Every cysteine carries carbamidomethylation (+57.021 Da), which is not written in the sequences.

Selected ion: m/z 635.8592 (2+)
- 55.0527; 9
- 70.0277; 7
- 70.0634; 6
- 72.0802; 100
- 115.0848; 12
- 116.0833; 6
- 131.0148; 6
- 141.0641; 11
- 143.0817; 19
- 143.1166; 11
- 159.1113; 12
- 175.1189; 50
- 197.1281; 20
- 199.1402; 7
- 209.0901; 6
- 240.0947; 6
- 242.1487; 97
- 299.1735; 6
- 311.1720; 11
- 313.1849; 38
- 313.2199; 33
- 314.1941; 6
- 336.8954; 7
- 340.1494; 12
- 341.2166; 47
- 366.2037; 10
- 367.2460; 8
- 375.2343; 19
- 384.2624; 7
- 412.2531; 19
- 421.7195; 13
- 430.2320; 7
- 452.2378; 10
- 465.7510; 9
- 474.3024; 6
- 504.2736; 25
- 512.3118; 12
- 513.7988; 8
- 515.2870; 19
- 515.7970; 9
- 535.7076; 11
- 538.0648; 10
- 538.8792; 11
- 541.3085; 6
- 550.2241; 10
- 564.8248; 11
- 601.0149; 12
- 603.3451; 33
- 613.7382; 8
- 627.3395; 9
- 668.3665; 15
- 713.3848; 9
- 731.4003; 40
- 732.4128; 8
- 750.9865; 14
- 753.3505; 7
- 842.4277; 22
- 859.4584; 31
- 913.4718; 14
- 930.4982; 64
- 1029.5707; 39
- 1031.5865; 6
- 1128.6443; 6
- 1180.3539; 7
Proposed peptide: AAVVAQQVETVR
Confidence in the match: confident
Could also be: none
PTMs: none
Elemental formula: C54H95N17O18
Mass error: -0.2 ppm
Intensity explained: 68%
Source protein: Uncharacterized protein (HFX_2040, I3R672)
Organism: Haloferax mediterranei
Order taken from the database: T10-V11
Explained peaks: immonium V at 72.08, a2 at 115.08, b2 at 143.08, y1 at 175.12, b3 at 242.15, a4 at 313.22, b4 at 341.22, y6²⁺ at 366.20, y3 at 375.23, b5 at 412.25, y7-NH3²⁺ at 421.72, y7²⁺ at 430.23, y8²⁺ at 465.75, y4 at 504.27, y9²⁺ at 515.29, y10²⁺ at 564.82, y5 at 603.35, precursor-NH3²⁺ at 627.34, b7 at 668.37, y6-H2O at 713.38, y6 at 731.40, y7-NH3 at 842.43, y7 at 859.46, y8-NH3 at 913.47, y8 at 930.50, y9 at 1029.57, y10 at 1128.64

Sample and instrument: Taxonomy: Haloferax mediterranei ATCC 33500. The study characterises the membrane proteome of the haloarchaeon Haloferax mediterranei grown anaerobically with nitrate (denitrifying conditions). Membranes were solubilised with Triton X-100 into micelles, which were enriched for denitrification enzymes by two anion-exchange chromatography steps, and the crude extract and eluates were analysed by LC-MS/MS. The sample: strain: R-4 (ATCC 33500); material: membrane fraction (detergent micelles); genotype: wild type; treatment: anaerobic with 50 mM nitrate (denitrifying); time: 6 days anaerobic incubation; medium: 20% salt water with 0.5% yeast extract; extract: Triton X-100 solubilised membrane proteins; method: reversed-phase peptide LC, positive ESI QTOF, Auto MS/MS. Proteins were cut into peptides with trypsin. MS2 fragmentation method: CID.